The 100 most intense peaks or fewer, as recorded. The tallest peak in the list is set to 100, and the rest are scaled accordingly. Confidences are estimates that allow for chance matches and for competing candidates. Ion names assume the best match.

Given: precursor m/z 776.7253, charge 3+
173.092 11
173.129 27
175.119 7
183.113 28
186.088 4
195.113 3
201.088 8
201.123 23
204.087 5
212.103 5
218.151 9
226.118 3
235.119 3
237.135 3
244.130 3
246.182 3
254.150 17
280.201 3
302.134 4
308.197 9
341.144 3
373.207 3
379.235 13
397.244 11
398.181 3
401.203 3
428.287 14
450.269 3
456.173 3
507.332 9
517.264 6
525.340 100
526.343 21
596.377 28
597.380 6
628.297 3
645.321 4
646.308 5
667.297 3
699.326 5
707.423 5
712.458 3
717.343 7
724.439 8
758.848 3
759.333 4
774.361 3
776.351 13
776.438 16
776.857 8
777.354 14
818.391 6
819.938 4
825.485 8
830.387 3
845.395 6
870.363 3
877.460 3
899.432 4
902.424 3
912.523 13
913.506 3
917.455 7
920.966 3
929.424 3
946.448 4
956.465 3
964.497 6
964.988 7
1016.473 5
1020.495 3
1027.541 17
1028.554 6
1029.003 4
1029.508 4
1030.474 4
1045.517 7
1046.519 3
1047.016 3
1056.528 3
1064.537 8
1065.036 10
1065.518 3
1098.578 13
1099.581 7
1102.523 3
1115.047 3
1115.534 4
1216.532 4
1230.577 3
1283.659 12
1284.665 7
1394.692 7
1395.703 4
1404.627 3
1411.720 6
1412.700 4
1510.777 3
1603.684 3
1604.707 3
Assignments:
218.15: y2 +AK
428.29: y4 +PL
525.34: y5 +P
596.38: y6 +A
724.44: y7 +Q
825.49: y8 +T
912.52: y9 +S
1027.54: y10 +D
1098.58: y11 +A
1283.66: y13 +GQ
1411.72: y14 +Q
1510.78: y15 +V
819.94: y16²⁺ +K
877.46: y17²⁺ +D
920.97: y18²⁺ +S
964.50: y19²⁺ +S
1029.00: y20²⁺ +E
1064.54: y21²⁺ +A
1115.05: y22²⁺ +T
201.12: b2 +VT
401.20: b4 +AE
818.39: b8
917.46: b9 +V
1045.52: b10 +Q
1102.52: b11 +G
902.42: b18²⁺
1394.69: y14-NH3
1020.50: y20-NH3²⁺
183.11: b2-H2O
254.15: b3-H2O
173.13: a2
373.21: a4
173.09: internal TA
186.09: internal QG
195.11: internal PP
201.09: internal AE
244.13: internal DK
302.13: internal TAE
308.20: internal PPL
379.24: internal APPL
526.34: y5 isotope
597.38: y6 isotope
1029.51: y20²⁺ isotope
1046.52: b10 isotope
1065.04: y21²⁺ isotope
1099.58: y11 isotope
1284.67: y13 isotope
1395.70: y14-NH3 isotope
Match: VTAESSDKVQGQADSTQAPPLAK - 99%
PTMs: none; Molecular formula: C97H162N28O38; Monoisotopic mass: 2327.1605 Da; Intensity explained: 67%; Backbone bonds with an ion: 20 of 22; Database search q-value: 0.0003; Order not fixed by the main ion series: P20-L21, A22-K23

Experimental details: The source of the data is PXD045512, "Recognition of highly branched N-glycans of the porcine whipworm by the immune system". The sample is from Trichuris suis. Enzymatic digestion was performed using trypsin. Acquisition was done on Q Exactive.